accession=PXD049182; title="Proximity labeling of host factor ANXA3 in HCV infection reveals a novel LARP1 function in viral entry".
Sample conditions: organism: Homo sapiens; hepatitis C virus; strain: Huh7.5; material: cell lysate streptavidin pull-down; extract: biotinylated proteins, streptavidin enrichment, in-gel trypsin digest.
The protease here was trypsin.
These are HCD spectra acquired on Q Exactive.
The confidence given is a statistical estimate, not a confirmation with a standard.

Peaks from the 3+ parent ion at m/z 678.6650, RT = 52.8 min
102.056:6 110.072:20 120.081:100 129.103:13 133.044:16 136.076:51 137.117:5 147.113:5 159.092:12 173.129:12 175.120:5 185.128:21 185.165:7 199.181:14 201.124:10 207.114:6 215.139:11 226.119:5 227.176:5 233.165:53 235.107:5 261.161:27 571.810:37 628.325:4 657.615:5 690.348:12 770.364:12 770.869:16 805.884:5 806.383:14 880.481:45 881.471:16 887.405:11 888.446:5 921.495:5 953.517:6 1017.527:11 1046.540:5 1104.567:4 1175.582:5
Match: FLYAC[Carbamidomethyl]GFASHPNEELLR[Label:13C(6)15N(4)]
Match confidence: 99%
Not ruled out: none close
Mods: carbamidomethylation on C5 and a heavy SILAC label on R17 | Molecular formula: C86[13C]6H134N20[15N]4O26S | Monoisotopic mass: 2032.9705 Da | Precursor error: +1.3 ppm | Backbone bonds with an ion: 9 of 16 | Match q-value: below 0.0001 | Protein match: Microsomal triglyceride transfer protein large subunit (MTTP, P55157) | Position in protein: 393-409 | Neutral mass: 2032.973 Da
Fragment annotation:
185.128	y1
880.481	y7
1017.527	y8
1104.567	y9
1175.582	y10
690.348	y12++
770.364	y13++
805.884	y14++
887.405	y15++
261.161	b2
233.165	a2
199.181	int. LL-CO
207.114	int. YA-CO
227.176	int. LL
235.107	int. YA
102.056	Imm-E
110.072	Imm-H
120.081	Imm-F
133.044	Imm-C(cam)
136.076	Imm-Y
770.869	y13++ iso1